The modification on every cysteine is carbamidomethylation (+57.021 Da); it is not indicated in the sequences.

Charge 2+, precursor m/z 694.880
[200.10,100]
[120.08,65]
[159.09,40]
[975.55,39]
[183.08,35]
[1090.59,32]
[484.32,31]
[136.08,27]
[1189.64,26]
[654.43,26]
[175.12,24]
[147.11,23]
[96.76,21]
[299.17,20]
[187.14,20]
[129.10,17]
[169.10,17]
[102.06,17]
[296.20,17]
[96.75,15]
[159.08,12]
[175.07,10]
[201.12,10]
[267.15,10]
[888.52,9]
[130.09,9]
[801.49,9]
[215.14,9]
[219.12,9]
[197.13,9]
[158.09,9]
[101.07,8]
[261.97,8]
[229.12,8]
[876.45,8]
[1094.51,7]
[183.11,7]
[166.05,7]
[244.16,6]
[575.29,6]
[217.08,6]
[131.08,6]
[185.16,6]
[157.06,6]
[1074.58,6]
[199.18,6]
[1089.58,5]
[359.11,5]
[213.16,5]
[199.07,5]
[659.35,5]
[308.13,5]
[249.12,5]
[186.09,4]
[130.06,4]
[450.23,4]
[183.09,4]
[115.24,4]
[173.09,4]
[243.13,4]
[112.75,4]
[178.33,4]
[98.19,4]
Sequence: AQVDSSFGLPIVR
Assignment confidence: secure
Bond coverage: 8 of 12 | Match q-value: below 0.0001 | Source protein: Uncharacterized protein (TRIADDRAFT_59528, B3S5W2) | Precursor neutral mass: 1387.745 Da | Stretches of unproven order: A1-Q2, G8-L9, P10-V12
Assigned peaks: immonium Q 101.07 | immonium F 120.08 | internal-SS-H2O 157.06 | y(1)-NH3 158.09 | internal-SS 175.07 | y(1) 175.12 | b(2)-NH3 183.08 | internal-IV-CO 185.16 | b(2) 200.10 | internal-IV 213.16 | b(3) 299.17 | y(4) 484.32 | y(6) 654.43 | y(7) 801.49 | y(8) 888.52 | y(9) 975.55 | y(10) 1090.59 | y(11) 1189.64

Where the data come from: Material from Trichoplax sp. H2 was analysed. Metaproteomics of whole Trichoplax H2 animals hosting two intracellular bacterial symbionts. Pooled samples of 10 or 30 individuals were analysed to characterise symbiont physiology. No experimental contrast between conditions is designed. Sample details: material: whole animals. The digestion used trypsin. Acquisition: HCD on Q Exactive.